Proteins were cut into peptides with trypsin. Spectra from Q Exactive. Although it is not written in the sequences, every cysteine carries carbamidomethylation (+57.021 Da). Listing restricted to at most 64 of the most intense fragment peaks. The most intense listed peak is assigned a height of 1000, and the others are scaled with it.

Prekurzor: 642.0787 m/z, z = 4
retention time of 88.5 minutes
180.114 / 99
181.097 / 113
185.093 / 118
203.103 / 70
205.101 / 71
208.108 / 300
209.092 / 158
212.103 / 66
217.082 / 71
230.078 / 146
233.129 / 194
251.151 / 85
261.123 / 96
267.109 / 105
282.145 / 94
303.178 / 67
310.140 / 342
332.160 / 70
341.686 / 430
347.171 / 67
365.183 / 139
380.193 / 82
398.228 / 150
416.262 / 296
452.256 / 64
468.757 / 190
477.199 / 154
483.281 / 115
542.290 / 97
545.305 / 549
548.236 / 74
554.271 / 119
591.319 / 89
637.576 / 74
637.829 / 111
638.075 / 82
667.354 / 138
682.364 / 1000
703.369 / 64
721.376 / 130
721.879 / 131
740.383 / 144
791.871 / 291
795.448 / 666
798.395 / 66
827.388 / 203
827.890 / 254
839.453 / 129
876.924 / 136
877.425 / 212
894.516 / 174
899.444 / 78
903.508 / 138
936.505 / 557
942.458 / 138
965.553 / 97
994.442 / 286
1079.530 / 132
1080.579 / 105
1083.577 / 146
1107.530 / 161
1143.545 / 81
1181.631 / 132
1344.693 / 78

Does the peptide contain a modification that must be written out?
No, none to report.

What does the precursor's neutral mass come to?
Using (m/z − 1.00728) × 4, the mass is 2564.286 Da.

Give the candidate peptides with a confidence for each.
QPTMADRPNLPYTDAVIHEIQR
Estimated probability: 99%
Competing matches: none found

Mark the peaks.
682.36 (y5), 795.45 (y6), 545.31 (y4), 341.69 (y5^2), 310.14 (b3-17), 208.11 (b2-18), 416.26 (y3), 791.87 (b14-18^2), 994.44 (b9-17), 827.89 (b15-18^2 13C), 877.43 (b16-18^2 13C), 827.39 (b15-18^2), 233.13 (int PY-28), 894.52 (y7), 1107.53 (b10-17), 209.09 (b2-17), 477.20 (int PYTD), 398.23 (y6^2), 876.92 (b16-18^2), 1181.63 (y10), 721.88 (y12^2 13C), 721.38 (y12^2), 554.27 (b10-17^2), 483.28 (y8^2), 637.83 (precursor-18^4 13C), 1080.58 (y9), 267.11 (int HE), 965.55 (y8), 261.12 (int PY), 591.32 (y10^2), 251.15 (int IH), 380.19 (int IHE), 638.08 (precursor-18^4 13C2), 1344.69 (y11), 548.24 (int PYTDA), 637.58 (precursor-18^4), 217.08 (int TD), 303.18 (y2), 212.10 (int PN), 703.37 (y18^3)

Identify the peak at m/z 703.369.
Ion: y18^3. m/z: 703.369. Corresponds to the last 18 residues (ADRPNLPYTDAVIHEIQR), charge 3+.

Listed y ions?
y2, y3, y4, y5, y6, y7, y8, y9, y10, y11, y12 and y18.